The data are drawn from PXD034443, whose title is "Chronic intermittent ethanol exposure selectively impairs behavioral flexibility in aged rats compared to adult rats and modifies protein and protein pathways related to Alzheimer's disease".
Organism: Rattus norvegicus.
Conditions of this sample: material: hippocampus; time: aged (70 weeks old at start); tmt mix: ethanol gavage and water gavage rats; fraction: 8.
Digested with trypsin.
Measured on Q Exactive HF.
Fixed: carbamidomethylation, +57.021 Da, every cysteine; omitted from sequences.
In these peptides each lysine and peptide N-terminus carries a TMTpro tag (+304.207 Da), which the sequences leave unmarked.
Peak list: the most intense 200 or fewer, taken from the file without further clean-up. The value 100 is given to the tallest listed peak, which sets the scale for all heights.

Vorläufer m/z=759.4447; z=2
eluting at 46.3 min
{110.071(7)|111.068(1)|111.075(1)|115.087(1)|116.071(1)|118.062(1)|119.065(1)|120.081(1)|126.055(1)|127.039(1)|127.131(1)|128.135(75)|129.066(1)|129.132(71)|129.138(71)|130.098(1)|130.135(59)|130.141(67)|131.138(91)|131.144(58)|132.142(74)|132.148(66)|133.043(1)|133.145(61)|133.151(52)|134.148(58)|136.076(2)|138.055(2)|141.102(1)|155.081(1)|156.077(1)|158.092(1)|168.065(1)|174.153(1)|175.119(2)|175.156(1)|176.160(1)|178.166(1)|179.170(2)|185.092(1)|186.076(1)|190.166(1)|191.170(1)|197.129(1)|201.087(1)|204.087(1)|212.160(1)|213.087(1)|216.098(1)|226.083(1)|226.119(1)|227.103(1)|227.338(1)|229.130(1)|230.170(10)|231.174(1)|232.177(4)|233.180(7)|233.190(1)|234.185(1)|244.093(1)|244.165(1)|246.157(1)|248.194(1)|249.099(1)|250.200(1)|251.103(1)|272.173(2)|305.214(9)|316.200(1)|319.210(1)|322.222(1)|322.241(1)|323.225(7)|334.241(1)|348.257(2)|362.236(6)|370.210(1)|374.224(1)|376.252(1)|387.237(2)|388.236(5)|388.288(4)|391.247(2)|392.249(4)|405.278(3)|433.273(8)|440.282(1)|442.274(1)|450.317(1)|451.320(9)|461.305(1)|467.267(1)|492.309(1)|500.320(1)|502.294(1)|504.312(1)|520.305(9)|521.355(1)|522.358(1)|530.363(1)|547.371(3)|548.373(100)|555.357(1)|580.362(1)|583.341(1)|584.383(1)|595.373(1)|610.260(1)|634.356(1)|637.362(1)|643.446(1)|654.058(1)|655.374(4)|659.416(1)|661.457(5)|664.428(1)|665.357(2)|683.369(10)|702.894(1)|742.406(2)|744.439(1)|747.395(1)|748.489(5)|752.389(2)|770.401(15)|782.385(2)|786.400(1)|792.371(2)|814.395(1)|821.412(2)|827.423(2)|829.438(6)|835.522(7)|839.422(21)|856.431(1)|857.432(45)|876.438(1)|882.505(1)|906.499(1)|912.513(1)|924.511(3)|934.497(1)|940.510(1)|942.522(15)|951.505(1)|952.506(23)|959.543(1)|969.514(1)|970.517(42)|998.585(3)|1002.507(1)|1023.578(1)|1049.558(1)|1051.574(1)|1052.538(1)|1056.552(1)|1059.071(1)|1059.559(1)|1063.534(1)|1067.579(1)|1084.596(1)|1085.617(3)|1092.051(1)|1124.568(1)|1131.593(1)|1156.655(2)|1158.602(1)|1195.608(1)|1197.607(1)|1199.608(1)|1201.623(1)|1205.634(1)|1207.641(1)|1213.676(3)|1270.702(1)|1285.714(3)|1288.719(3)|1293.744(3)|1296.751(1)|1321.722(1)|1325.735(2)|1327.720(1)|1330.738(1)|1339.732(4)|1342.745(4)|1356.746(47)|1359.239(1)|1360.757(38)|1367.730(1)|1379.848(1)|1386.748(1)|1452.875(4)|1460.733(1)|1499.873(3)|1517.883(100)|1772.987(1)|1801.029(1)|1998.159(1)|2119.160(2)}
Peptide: GASYSSIPK (0.99)
Mods: only the fixed ones
Calculated mass: 1516.8746 Da
Precursor mass error: +0.1 ppm
Intensity explained: 83%
Backbone bonds with an ion: 8 of 8
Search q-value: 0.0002
Order not shown by the fragments: none
Marked peaks:
- 127.131: tag reporter
- 128.135: tag reporter
- 129.132: tag reporter
- 129.138: tag reporter
- 130.135: tag reporter
- 130.141: tag reporter
- 131.138: tag reporter
- 131.144: tag reporter
- 132.142: tag reporter
- 132.148: tag reporter
- 133.145: tag reporter
- 133.151: tag reporter
- 134.148: tag reporter
- 136.076: immonium Y
- 251.103: internal-SY
- 305.214: intact tag
- 334.241: a1
- 362.236: b1
- 405.278: a2
- 433.273: b2
- 451.320: y1
- 492.309: a3
- 502.294: b3-H2O
- 520.305: b3
- 530.363: y2-H2O
- 548.373: y2
- 643.446: y3-H2O
- 655.374: a4
- 661.457: y3
- 665.357: b4-H2O
- 683.369: b4
- 742.406: a5
- 748.489: y4
- 752.389: b5-H2O
- 770.401: b5
- 829.438: a6
- 835.522: y5
- 839.422: b6-H2O
- 857.432: b6
- 942.522: a7
- 952.506: b7-H2O
- 970.517: b7
- 998.585: y6
- 1049.558: b8-H2O
- 1067.579: b8
- 1085.617: y7
- 1156.655: y8
- 1517.883: precursor